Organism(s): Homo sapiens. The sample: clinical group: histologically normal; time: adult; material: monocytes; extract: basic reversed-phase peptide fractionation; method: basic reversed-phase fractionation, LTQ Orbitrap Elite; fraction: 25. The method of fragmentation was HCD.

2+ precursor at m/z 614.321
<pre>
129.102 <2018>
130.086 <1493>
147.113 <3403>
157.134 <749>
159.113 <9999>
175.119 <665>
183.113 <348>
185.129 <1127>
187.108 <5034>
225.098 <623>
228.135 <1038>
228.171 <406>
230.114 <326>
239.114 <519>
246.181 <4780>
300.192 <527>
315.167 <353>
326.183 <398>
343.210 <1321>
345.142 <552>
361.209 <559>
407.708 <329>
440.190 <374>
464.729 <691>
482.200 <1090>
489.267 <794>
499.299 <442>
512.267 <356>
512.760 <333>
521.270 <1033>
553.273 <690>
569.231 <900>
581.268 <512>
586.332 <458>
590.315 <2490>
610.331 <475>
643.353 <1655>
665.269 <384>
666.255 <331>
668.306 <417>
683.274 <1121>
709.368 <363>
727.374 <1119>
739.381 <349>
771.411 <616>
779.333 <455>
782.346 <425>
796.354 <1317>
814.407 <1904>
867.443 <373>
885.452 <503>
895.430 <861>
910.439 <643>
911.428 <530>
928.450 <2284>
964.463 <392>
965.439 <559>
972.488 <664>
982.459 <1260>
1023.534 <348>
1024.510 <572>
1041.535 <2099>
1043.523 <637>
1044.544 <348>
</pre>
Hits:
1) SVLNSHTQDVK (near certain)
Mods: none
Matched intensity: 73%
Bonds covered: 9 of 10
Taxon: Homo sapiens
Measured neutral mass: 1226.627 Da
Peaks accounted for: a2 = 159.113 | b2 = 187.108 | y2 = 246.181 | y1 = 147.113 | y5 = 590.315 | y8 = 928.450 | y9 = 1041.535 | y1-H2O = 129.102 | y7 = 814.407 | y1-NH3 = 130.086 | b9 = 982.459 | y6 = 727.374 | int. HTQD = 482.200 | int. LN = 228.135 | y9^2 = 521.270 | y4 = 489.267 | y8^2 = 464.729 | y8-H2O = 910.439 | int. SH = 225.098 | y9-NH3 = 1024.510 | y3 = 361.209 | b9-NH3 = 965.439 | int. TQD = 345.142 | y8-NH3 = 911.428 | b3 = 300.192 | int. HT = 239.114 | y2-H2O = 228.171 | int. NSHT = 440.190 | y6-H2O = 709.368 | y9-H2O^2 = 512.267 | int. LNS = 315.167 | b7 = 739.381 | y9-NH3^2 = 512.760 | y7^2 = 407.708 | int. TQ = 230.114